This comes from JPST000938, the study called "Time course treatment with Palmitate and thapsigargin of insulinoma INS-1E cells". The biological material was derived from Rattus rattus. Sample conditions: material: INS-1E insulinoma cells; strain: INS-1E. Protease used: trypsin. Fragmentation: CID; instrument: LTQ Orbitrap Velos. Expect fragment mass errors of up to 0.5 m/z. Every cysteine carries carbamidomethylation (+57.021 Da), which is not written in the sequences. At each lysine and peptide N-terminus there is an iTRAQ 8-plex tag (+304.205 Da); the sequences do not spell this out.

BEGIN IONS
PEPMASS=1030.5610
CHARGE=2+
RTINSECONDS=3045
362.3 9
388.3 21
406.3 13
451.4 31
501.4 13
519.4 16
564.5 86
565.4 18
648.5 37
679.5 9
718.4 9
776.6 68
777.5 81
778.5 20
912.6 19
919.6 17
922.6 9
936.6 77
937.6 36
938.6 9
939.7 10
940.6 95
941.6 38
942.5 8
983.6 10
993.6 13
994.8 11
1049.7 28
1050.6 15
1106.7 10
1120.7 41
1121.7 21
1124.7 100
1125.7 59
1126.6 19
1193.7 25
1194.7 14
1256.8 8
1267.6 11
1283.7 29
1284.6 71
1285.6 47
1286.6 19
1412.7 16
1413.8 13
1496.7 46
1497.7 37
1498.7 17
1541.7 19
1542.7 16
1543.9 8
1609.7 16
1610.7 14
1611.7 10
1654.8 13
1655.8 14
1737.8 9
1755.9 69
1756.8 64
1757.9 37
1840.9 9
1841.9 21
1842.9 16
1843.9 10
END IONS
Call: TIEEYAICPDLK
ID confidence: confident
Runners-up: none in contention
Modified residues: only the fixed ones | Calculated mass: 2059.1121 Da | Error: -2.3 ppm | Protein match: Phosphoglucomutase-1 (Pgm1, P38652) | Measured neutral mass: 2059.107 Da | Residues the ladder does not order: none
Annotation: 406.3 = b1, 451.4 = y1, 501.4 = b2-H2O, 519.4 = b2, 564.5 = y2, 565.4 = y2 13C, 648.5 = b3, 679.5 = y3, 776.6 = y4, 777.5 = b4, 778.5 = b4 13C, 912.6 = a5, 919.6 = y5-NH3, 922.6 = b5-H2O, 936.6 = y5, 937.6 = y5 13C, 940.6 = b5, 941.6 = b5 13C, 983.6 = a6, 993.6 = b6-H2O, 1049.7 = y6, 1050.6 = y6 13C, 1106.7 = b7-H2O, 1120.7 = y7, 1121.7 = y7 13C, 1124.7 = b7, 1125.7 = b7 13C, 1256.8 = a8, 1283.7 = y8, 1284.6 = b8, 1285.6 = b8 13C, 1412.7 = y9, 1413.8 = y9 13C, 1496.7 = b10, 1497.7 = b10 13C, 1609.7 = b11, 1610.7 = b11 13C